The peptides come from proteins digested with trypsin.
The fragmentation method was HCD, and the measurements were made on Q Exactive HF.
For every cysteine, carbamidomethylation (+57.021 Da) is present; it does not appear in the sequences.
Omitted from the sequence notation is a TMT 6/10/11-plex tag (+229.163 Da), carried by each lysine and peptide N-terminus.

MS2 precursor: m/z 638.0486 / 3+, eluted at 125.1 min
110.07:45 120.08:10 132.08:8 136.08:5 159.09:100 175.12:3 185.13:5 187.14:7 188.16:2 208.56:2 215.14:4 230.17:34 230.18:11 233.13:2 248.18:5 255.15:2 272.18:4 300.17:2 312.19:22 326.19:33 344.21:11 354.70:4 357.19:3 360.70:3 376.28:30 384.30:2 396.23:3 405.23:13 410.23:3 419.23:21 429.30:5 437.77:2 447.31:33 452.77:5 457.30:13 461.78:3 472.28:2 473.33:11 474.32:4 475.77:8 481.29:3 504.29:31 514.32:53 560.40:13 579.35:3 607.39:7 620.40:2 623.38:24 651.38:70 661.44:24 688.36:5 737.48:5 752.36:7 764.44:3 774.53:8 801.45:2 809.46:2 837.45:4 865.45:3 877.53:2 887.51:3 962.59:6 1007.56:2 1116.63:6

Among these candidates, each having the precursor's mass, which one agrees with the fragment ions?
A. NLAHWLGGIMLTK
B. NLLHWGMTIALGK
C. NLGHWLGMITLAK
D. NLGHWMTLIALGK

The answer is C.

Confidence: confident, 99%
Ion assignments: [(159.09, "Imm-W"), (651.38, "b4"), (514.32, "b3"), (110.07, "Imm-H"), (230.17, "whole tag"), (447.31, "y2"), (326.19, "b4^2"), (504.29, "b7^2"), (376.28, "y1"), (661.44, "y4"), (623.38, "a4"), (419.23, "b5^2"), (560.40, "y3"), (457.30, "b2"), (344.21, "b1"), (774.53, "y5"), (475.77, "b6^2"), (187.14, "internal IT-CO"), (962.59, "y7"), (185.13, "internal LA"), (429.30, "a2"), (272.18, "internal WL-CO"), (837.45, "b5"), (215.14, "internal IT"), (357.19, "internal WLG"), (410.23, "b5-H2O^2"), (809.46, "a5"), (300.17, "internal WL"), (1007.56, "b7")]